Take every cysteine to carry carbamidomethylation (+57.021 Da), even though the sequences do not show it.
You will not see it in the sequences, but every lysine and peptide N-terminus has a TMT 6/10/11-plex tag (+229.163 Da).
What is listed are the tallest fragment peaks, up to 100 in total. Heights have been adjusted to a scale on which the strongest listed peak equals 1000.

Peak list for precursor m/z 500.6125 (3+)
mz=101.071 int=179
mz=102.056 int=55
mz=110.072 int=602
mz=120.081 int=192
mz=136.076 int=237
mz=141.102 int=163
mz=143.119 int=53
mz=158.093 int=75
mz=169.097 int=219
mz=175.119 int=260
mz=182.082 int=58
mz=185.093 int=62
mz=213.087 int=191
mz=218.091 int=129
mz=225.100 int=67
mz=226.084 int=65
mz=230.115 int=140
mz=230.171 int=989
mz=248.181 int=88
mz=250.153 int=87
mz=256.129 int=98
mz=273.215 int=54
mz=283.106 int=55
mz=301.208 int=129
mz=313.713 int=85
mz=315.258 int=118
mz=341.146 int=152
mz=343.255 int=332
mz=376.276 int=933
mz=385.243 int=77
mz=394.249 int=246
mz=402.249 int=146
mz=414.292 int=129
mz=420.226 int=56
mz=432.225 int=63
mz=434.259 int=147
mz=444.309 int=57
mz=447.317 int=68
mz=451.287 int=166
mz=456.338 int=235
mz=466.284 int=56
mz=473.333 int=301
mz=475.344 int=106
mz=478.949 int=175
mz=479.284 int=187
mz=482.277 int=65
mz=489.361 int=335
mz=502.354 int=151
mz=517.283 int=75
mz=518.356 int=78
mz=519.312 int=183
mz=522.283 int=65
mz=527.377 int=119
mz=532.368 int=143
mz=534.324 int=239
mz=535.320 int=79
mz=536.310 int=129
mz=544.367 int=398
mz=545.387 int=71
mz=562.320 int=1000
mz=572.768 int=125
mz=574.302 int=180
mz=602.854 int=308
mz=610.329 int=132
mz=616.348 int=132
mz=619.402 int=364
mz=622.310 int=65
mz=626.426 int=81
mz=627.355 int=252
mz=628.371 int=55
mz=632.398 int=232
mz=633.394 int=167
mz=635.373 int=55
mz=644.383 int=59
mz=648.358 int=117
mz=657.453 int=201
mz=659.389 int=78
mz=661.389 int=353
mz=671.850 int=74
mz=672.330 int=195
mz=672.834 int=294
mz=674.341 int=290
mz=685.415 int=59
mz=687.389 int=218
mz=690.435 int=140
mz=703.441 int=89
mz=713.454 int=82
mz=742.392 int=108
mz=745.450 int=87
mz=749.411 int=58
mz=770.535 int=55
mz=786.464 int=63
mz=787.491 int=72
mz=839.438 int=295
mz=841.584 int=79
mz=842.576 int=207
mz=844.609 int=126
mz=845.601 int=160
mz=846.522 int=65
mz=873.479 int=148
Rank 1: FGQVPDQPGGLR
Probability: 99%
Competing matches: nothing close
Modifications: only the fixed ones | Molecular formula: C64[13C]4H107N18[15N]O19 | Theoretical neutral mass: 1498.8095 Da | Share of listed intensity explained: 29% | Cleavages seen: 8 of 11 | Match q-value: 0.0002 | Neutral mass: 1498.816 Da | Order not shown by the fragments: F1-G2, G9-L11
Explained peaks:
- imm Q, 101.07
- imm F, 120.08
- y_1-NH3, 158.09
- y_1, 175.12
- intact tag, 230.17
- y_5++, 250.15
- internal-PDQ, 341.15
- y_4, 402.25
- y_8++, 420.23
- b_2, 434.26
- y_5-NH3, 482.28
- a_3, 534.32
- b_3, 562.32
- y_6-NH3, 610.33
- y_6, 627.36
- a_4, 633.39
- b_4, 661.39
- y_7, 742.39
- y_8, 839.44
- b_6, 873.48

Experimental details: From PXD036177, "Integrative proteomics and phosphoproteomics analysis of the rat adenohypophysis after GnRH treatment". The specimen is from Rattus norvegicus. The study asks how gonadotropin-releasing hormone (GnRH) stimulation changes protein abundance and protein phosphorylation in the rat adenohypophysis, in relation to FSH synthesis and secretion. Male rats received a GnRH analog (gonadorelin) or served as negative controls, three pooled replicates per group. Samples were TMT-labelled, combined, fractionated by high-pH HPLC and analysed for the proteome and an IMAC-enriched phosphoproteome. Conditions of this sample: material: adenohypophysis; multiplexed conditions: negative control and GnRH (gonadorelin) treated. Protease used: trypsin. The measurements used Q Exactive HF as the mass spectrometer and HCD for fragmentation.